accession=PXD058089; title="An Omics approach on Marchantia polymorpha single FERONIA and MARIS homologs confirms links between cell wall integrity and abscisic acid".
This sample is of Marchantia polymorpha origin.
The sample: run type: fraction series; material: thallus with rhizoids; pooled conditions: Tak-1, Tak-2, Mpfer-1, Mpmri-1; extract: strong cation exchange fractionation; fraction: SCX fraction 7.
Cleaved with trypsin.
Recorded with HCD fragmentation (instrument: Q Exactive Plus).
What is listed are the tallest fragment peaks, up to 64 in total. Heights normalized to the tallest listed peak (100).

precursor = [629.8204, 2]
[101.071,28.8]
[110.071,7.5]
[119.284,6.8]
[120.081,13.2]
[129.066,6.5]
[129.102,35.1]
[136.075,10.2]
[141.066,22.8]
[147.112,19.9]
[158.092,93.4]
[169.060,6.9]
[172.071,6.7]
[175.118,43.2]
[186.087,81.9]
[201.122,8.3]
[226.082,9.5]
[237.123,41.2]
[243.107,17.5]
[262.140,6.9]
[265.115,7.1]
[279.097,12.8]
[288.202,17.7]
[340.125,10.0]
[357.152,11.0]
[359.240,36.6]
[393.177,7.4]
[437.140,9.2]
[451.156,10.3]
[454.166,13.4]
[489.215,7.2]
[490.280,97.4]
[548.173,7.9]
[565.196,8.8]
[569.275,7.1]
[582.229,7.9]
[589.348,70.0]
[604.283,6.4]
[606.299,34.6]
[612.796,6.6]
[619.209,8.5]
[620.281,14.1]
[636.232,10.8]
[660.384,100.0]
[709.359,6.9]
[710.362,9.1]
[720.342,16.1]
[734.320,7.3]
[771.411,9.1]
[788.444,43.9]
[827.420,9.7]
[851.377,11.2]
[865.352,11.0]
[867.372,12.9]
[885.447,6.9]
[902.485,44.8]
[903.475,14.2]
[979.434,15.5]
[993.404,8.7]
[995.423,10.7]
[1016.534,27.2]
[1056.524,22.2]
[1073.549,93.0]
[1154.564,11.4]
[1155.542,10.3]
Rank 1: NAGNNQAVMALR (confidence 0.99)
Theoretical neutral mass: 1257.6248 Da | Precursor error: +1.1 ppm | Intensity explained: 65% | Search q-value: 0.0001 | Observed mass: 1257.626 Da
Explained peaks: [(101.071, "Imm-Q"), (129.066, "internal AG"), (158.092, "a2"), (169.060, "b2-NH3"), (172.071, "internal GN"), (175.118, "y1"), (186.087, "b2"), (226.082, "b3-NH3"), (243.107, "b3"), (288.202, "y2"), (340.125, "b4-NH3"), (357.152, "b4"), (359.240, "y3"), (454.166, "b5-NH3"), (490.280, "y4"), (582.229, "b6-NH3"), (589.348, "y5"), (660.384, "y6"), (771.411, "y7-NH3"), (788.444, "y7"), (902.485, "y8"), (1016.534, "y9"), (1056.524, "y10-NH3"), (1073.549, "y10")]